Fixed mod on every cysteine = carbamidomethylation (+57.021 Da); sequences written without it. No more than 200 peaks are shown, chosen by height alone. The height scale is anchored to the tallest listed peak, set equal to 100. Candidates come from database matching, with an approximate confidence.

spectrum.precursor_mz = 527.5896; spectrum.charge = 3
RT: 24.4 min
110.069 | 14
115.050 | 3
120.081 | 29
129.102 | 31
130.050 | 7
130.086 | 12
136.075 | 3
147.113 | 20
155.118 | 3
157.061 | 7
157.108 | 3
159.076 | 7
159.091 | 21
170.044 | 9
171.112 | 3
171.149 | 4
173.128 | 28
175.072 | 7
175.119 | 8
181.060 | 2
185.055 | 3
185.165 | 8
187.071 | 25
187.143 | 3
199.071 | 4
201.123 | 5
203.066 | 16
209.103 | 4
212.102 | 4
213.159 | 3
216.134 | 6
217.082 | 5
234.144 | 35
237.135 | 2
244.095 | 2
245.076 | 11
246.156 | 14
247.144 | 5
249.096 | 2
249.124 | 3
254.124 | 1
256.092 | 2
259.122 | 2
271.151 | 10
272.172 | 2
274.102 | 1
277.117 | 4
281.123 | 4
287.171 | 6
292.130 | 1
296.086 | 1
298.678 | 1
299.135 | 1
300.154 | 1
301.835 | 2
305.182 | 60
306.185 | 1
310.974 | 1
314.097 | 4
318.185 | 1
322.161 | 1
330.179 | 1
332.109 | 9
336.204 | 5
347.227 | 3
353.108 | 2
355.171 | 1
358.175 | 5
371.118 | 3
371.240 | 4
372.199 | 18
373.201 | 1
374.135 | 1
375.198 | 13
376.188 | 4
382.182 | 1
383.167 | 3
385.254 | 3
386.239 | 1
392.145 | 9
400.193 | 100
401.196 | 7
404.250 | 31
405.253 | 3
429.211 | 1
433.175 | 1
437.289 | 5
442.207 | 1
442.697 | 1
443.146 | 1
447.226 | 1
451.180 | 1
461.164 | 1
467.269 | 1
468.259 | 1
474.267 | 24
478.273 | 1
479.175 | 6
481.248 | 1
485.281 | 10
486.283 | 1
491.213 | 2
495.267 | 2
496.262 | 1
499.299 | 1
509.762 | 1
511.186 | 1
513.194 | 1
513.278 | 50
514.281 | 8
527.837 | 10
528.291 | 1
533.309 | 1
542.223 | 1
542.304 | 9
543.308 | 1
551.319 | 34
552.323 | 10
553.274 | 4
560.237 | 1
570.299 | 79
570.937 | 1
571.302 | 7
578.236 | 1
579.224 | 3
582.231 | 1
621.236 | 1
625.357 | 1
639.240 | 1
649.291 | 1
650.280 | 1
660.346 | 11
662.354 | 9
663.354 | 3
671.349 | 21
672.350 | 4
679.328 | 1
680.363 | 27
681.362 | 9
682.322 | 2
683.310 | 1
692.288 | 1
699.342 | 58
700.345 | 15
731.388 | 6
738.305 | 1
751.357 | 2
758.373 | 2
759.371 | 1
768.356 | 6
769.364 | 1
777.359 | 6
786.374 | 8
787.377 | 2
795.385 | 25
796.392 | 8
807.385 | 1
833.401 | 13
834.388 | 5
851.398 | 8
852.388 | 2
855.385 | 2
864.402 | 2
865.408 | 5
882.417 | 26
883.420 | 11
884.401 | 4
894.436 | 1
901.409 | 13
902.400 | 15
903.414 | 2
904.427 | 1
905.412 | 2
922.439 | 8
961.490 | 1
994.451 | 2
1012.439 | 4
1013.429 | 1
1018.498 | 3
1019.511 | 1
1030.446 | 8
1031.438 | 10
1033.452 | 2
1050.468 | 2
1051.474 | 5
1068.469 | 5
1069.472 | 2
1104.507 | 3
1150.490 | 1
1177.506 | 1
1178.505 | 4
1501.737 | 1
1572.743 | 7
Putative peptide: RNELGESDEFVASK, probability 0.99
Modifications: none
Elemental formula: C66H105N19O26
Error: -0.5 ppm
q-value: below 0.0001
Organism: Sordaria macrospora
Peak identities:
ion	m/z
y1	147.113
y2	234.144
y3	305.182
y4	404.250
y5	551.319
y6	680.363
y7	795.385
y8	882.417
b2	271.151
b3	400.193
b4	513.278
b5	570.299
b6	699.342
b7	786.374
b8	901.409
b9	1030.446
b10	1177.506
y1-H2O	129.102
y1-NH3	130.086
y2-H2O	216.134
y3-H2O	287.171
y4-H2O	386.239
y5-H2O	533.309
y6-H2O	662.354
y8-H2O	864.402
y10-H2O	1050.468
b2-NH3	254.124
b3-H2O	382.182
b3-NH3	383.167
b4-H2O	495.267
b5-NH3	553.274
b6-NH3	682.322
b7-H2O	768.356
b9-H2O	1012.439
a3	372.199
a4	485.281
a5	542.304
a6	671.349
int(AS)	159.076
int(LG)	171.112
int(SD-CO)	175.072
int(SD-H2O)	185.055
int(GE)	187.071
int(ES-H2O)	199.071
int(SD)	203.066
int(ES)	217.082
int(NE)	244.095
int(DE)	245.076
int(FV)	247.144
int(EF-CO)	249.124
int(GES-H2O)	256.092
int(GES)	274.102
int(EF)	277.117
int(ELG)	300.154
int(ESD-H2O)	314.097
int(ESD)	332.109
int(EFV-H2O)	358.175
int(DEF-H2O)	374.135
int(EFV)	376.188
int(DEF)	392.145
int(EFVA)	447.226
int(SDEF)	479.175
int(DEFV)	491.213
imm(F)	120.081
y3 isotope	306.185
a3 isotope	373.201
b3 isotope	401.196
y4 isotope	405.253
a4 isotope	486.283
b4 isotope	514.281
a5 isotope	543.308
y5 isotope	552.323
b5 isotope	571.302
y6-H2O isotope	663.354
a6 isotope	672.350
y6 isotope	681.362
b6 isotope	700.345
b7-H2O isotope	769.364
b7 isotope	787.377
y7 isotope	796.392
y8 isotope	883.420
Probably mixed in: IVQHSNGDAWVEAR (3+), giving y1 175.119, b2 213.159, y2 246.156, y3 375.198, y4 474.267, y5 660.346, y6 731.388, b8 851.398, b9 922.439, y10 1104.507

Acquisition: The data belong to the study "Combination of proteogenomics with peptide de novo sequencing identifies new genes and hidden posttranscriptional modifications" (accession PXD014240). Species of origin: Sordaria macrospora. Sample details: strain: R19027 (wild type); genotype: wild type; genome: PRJNA391581; material: mycelium; time: 7 days; medium: BMM liquid medium; method: trypsin digestion, pH 8. Cleavage enzyme: trypsin.